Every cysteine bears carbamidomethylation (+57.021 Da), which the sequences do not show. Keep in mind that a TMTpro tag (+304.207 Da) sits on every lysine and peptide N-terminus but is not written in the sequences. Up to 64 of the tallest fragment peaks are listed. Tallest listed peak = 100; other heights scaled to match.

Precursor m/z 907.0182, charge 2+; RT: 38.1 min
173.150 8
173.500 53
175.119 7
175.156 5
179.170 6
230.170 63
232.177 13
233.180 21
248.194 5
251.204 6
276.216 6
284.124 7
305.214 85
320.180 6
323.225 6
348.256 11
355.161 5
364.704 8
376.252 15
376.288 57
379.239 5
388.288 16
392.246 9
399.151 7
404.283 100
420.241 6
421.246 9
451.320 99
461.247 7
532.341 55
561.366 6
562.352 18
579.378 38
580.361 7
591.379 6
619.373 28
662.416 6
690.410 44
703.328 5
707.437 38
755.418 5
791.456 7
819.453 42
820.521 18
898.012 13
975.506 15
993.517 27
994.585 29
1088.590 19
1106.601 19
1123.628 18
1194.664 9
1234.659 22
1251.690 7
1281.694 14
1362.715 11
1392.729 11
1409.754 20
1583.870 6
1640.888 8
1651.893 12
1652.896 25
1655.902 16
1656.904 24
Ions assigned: 305.21 = intact tag | 376.29 = a_1 | 404.28 = b_1 | 451.32 = y_1 | 532.34 = b_2 | 561.37 = y_2-H2O | 562.35 = y_2-NH3 | 579.38 = y_2 | 591.38 = a_3 | 619.37 = b_3 | 662.42 = a_4 | 690.41 = b_4 | 707.44 = y_3 | 791.46 = a_5 | 819.45 = b_5 | 820.52 = y_4 | 898.01 = prec-H2O++ | 975.51 = b_7-H2O | 993.52 = b_7 | 994.59 = y_6 | 1088.59 = b_8-H2O | 1106.60 = b_8 | 1123.63 = y_7 | 1194.66 = y_8 | 1234.66 = b_9 | 1281.69 = y_9 | 1362.72 = b_10 | 1392.73 = y_10-NH3 | 1409.75 = y_10
Call: VQSAESSLQQK (confidence 99%)
Modified residues: only the fixed ones
Monoisotopic mass: 1812.0238 Da
Bonds covered: 9 of 10
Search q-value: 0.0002
Source protein: RUN and FYVE domain-containing protein 1 (Rufy1, F1LR42)
Residues: 473-483
Taxon: Rattus norvegicus
Measured neutral mass: 1812.022 Da
Order not shown by the fragments: none

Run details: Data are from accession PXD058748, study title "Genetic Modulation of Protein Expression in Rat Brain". Organism: Rattus norvegicus. Conditions of this sample: material: whole brain. Enzyme used for proteolysis: trypsin. MS instrument: Orbitrap Fusion | fragmentation: HCD.